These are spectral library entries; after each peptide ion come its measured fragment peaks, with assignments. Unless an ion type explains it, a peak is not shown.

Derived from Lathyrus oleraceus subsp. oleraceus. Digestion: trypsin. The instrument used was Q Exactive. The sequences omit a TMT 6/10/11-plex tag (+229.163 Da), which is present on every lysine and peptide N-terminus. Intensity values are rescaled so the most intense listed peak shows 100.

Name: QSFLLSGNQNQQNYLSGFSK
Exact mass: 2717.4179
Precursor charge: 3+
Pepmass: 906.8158
idx | m/z | intensidade | atribuição
1 | 120.08 | 5 | F immonium
2 | 136.08 | 11 | Y immonium
3 | 201.12 | 3 | internal-LS
4 | 230.17 | 45 | intact tag
5 | 243.11 | 15 | internal-NQ
6 | 250.12 | 5 | internal-NY-CO
7 | 259.10 | 4 | internal-SGN
8 | 278.11 | 4 | internal-NY
9 | 330.23 | 8 | a(1)
10 | 358.23 | 22 | b(1)
11 | 371.17 | 4 | internal-QNQ
12 | 376.28 | 25 | y(1)
13 | 406.17 | 4 | internal-QNY
14 | 417.27 | 4 | a(2)
15 | 445.26 | 28 | b(2)
16 | 463.31 | 39 | y(2)
17 | 564.33 | 18 | a(3)
18 | 574.32 | 10 | b(3)-H2O
19 | 592.33 | 66 | b(3)
20 | 610.38 | 16 | y(3)
21 | 667.40 | 42 | y(4)
22 | 677.42 | 15 | a(4)
23 | 705.41 | 100 | b(4)
24 | 736.42 | 4 | y(5)-H2O
25 | 754.43 | 64 | y(5)
26 | 790.50 | 9 | a(5)
27 | 818.50 | 63 | b(5)
28 | 849.50 | 3 | y(6)-H2O
29 | 867.51 | 28 | y(6)
30 | 887.52 | 6 | b(6)-H2O
31 | 944.54 | 6 | b(7)-H2O
32 | 962.55 | 9 | b(7)
33 | 1030.58 | 12 | y(7)
34 | 1048.60 | 4 | a(8)
35 | 1059.57 | 3 | b(8)-NH3
36 | 1076.60 | 18 | b(8)
37 | 1144.62 | 9 | y(8)
38 | 1204.65 | 15 | b(9)
39 | 1318.69 | 7 | b(10)
40 | 1446.76 | 4 | b(11)
41 | 1574.82 | 3 | b(12)
Posterior probability: 99%

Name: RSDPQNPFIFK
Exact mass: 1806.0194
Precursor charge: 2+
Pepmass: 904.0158
idx | m/z | intensidade | atribuição
1 | 120.08 | 2 | F immonium
2 | 226.12 | 6 | internal-PQ
3 | 230.17 | 33 | intact tag
4 | 245.13 | 4 | internal-PF
5 | 340.16 | 9 | internal-PQN
6 | 376.28 | 20 | y(1)
7 | 386.27 | 10 | b(1)
8 | 464.25 | 3 | b(6)^2+
9 | 473.30 | 3 | b(2)
10 | 512.77 | 3 | b(7)^2+
11 | 523.34 | 23 | y(2)
12 | 570.32 | 3 | b(3)-H2O
13 | 571.30 | 46 | b(3)-NH3
14 | 584.28 | 4 | internal-PQNPF
15 | 586.31 | 3 | b(8)^2+
16 | 588.33 | 100 | b(3)
17 | 636.43 | 5 | y(3)
18 | 697.37 | 2 | internal-PQNPFI
19 | 796.42 | 4 | b(5)-NH3
20 | 813.44 | 3 | b(5)
21 | 880.55 | 21 | y(5)
22 | 910.46 | 9 | b(6)-NH3
23 | 927.48 | 6 | b(6)
24 | 1154.58 | 3 | b(8)-NH3
25 | 1219.70 | 19 | y(8)
26 | 1403.76 | 3 | y(10)-H2O
Posterior probability: 99%